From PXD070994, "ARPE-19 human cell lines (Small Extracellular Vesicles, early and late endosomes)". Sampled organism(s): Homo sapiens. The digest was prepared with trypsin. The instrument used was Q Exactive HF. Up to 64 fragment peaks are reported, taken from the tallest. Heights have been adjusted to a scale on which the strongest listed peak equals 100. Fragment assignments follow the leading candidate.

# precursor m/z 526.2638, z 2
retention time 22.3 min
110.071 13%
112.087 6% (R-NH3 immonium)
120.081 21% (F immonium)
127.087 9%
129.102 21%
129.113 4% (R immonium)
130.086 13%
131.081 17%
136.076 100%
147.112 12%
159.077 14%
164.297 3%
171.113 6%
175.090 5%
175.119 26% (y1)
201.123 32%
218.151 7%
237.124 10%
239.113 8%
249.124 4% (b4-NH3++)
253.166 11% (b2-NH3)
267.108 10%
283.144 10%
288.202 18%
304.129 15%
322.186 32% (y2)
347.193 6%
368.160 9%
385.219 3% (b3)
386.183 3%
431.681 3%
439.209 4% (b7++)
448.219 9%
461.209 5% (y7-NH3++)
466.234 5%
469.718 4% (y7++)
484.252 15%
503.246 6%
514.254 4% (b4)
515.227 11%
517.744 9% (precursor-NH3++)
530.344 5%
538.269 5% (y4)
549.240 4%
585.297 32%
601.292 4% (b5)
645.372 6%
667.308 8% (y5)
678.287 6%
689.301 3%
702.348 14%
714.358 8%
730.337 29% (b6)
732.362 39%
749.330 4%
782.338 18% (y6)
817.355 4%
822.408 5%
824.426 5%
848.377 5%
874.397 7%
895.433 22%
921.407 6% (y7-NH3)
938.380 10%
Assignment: LRDESEFR
Estimated probability: 99%
Next best: none close
Calculated monoisotopic mass: 1050.5094 Da
Precursor error: +3.4 ppm
Bond coverage: 7 of 7
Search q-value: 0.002
From protein: Integrin alpha-V (ITGAV, P06756)
Protein positions: 572-579
Species: Homo sapiens
Neutral mass: 1050.513 Da
Peptide ends: one end was not made by the enzyme